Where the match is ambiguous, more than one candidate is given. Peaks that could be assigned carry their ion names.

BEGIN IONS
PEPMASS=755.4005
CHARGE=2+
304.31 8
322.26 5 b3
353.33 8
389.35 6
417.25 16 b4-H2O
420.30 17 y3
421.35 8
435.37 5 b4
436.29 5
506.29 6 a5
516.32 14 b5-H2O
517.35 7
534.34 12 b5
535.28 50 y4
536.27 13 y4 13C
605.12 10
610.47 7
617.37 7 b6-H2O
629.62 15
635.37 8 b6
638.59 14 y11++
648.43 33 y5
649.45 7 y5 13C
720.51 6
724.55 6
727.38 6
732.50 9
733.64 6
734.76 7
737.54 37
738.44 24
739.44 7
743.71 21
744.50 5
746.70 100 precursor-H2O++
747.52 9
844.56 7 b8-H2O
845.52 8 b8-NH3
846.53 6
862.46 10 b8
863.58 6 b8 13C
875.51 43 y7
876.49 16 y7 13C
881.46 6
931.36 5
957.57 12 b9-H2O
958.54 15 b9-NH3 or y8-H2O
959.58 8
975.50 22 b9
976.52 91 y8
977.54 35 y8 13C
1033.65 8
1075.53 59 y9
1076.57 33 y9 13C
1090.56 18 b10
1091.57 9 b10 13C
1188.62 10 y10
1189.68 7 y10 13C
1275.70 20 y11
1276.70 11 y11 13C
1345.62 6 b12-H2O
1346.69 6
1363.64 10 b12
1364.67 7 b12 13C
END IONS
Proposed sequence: AYSIVTNLIDSWK - 99%
Mods: none
Elemental formula: C70H108N16O21
Precursor mass error: -0.7 ppm
Share of listed intensity explained: 75%
Bond coverage: 9 of 12
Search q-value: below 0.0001
Observed mass: 1508.786 Da
Order taken from the database: A1-Y2, N7-L8, S11-W12

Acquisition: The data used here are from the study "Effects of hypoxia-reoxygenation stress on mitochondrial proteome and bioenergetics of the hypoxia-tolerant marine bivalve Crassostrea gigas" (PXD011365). The sample originates from Magallana gigas. Experimental condition: material: gill mitochondria; extract: phosphoprotein-enriched mitochondrial proteins. Enzyme: trypsin. Fragments were measured at unit resolution, so match them within 0.5 m/z.